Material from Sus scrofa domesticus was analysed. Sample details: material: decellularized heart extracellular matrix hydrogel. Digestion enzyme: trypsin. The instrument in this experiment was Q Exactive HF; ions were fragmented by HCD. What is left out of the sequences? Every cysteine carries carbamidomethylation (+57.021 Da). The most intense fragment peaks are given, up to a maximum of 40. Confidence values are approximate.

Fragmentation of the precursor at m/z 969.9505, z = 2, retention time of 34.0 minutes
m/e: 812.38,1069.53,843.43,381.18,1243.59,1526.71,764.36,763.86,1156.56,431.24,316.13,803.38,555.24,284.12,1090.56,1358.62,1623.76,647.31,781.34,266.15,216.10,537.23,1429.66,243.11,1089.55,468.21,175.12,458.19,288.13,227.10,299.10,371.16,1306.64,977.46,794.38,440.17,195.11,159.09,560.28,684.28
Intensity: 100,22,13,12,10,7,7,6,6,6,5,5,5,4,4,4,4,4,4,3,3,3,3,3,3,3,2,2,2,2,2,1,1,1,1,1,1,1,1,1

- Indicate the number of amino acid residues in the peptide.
  Its length is 18 residues.

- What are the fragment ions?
  175.12 -> y1, 431.24 -> y4, 560.28 -> y5, 647.31 -> y6, 843.43 -> y8, 1069.53 -> y10, 1156.56 -> y11, 1243.59 -> y12, 1358.62 -> y13, 1429.66 -> y14, 1526.71 -> y15, 763.86 -> y15 2+, 1623.76 -> y16, 812.38 -> y16 2+, 316.13 -> b2, 803.38 -> y16-H2O 2+, 288.13 -> a2, 195.11 -> internal PP, 227.10 -> internal EP, 266.15 -> internal PPA, 284.12 -> internal PAD, 381.18 -> internal PPAD, 458.19 -> internal PADSS, 468.21 -> internal PPADS, 555.24 -> internal PPADSS, 159.09 -> imm W, 764.36 -> y15 2+ isotope

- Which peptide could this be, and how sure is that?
  #1 WEPPADSSPEPVSEGAQR (confidence 99%)

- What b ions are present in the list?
  b2.